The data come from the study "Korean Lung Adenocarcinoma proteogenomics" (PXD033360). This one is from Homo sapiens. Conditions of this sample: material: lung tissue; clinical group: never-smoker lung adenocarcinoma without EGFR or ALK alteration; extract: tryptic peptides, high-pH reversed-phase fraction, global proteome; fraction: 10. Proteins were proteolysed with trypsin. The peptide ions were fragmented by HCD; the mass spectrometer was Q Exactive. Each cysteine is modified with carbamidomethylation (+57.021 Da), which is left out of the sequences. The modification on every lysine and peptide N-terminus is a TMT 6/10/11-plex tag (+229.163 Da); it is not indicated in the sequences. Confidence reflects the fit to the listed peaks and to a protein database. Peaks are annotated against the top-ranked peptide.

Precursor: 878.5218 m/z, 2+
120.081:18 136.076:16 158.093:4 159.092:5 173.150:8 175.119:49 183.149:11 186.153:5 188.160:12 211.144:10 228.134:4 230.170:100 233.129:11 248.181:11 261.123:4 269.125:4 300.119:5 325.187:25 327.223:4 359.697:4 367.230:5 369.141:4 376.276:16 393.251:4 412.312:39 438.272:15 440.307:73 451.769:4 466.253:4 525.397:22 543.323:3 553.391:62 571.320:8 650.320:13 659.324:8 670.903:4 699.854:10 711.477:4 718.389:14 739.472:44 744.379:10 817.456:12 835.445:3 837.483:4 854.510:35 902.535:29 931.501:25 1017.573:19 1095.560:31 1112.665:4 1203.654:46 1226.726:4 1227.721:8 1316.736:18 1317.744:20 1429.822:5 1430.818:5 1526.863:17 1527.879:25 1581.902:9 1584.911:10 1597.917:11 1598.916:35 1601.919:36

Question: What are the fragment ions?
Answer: 175.119 [y1 +R] | 854.510 [y7] | 1017.573 [y8 +Y] | 1203.654 [y9 +W] | 1316.736 [y10 +I] | 1429.822 [y11 +L] | 327.223 [b1 +P] | 440.307 [b2 +L] | 553.391 [b3 +I] | 739.472 [b4 +W] | 902.535 [b5 +Y] | 1112.665 [b7 +PL] | 158.093 [y1-NH3] | 837.483 [y7-NH3] | 412.312 [a2] | 525.397 [a3] | 711.477 [a4] | 183.149 [PL-CO internal] | 211.144 [PL internal] | 228.134 [LN internal] | 233.129 [YP-CO internal] | 261.123 [YP internal] | 325.187 [PLN internal] | 438.272 [PLNL internal] | 136.076 [Imm-Y] | 159.092 [Imm-W] | 230.170 [tag ion] | 1317.744 [y10 M+1] | 1430.818 [y11 M+1]

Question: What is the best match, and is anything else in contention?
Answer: PLIWYPLNLLER
Probability correct: 99%
Other candidates: -

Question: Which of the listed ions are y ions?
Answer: y1, y7, y8, y9, y10 and y11.

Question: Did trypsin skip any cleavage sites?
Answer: No site was missed.

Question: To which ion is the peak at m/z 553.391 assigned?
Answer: The peak at m/z 553.391 is the ion b3, which here means the first 3 residues (PLI), charge 1+.